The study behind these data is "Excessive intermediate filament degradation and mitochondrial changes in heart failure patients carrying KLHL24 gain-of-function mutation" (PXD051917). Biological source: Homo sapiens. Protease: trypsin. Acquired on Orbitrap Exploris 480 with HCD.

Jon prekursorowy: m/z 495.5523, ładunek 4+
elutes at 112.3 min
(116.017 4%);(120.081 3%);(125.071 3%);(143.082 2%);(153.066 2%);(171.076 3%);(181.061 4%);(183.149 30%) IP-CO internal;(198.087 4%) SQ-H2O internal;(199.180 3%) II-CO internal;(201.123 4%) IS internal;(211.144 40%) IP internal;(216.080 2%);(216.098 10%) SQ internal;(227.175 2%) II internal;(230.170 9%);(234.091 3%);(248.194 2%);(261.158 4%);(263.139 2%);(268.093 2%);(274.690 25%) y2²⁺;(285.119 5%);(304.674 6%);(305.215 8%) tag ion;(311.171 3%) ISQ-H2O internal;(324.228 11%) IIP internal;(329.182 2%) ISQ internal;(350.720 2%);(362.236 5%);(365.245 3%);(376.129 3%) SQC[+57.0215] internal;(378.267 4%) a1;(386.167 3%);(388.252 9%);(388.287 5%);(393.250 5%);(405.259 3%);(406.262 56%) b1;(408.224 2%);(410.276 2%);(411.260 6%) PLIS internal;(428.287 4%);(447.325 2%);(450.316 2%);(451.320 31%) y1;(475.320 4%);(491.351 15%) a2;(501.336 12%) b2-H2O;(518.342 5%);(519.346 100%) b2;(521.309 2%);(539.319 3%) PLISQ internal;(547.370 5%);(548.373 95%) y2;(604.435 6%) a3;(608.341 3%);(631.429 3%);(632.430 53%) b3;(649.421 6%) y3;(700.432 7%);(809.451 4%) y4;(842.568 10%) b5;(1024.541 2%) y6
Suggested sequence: [+304.2071]-TIIPLISQC[+57.0215]TPK[+304.2071] - 99%
Mods: a TMTpro tag on the N-terminus, carbamidomethylation on C9 and a TMTpro tag on K12
Chemical formula: C77[13C]14H157N17[15N]4O24S
Explained intensity: 81%
Bonds covered: 9 of 11
Protein's organism: Homo sapiens
Order not fixed by the main ion series: P4-L5, S7-Q8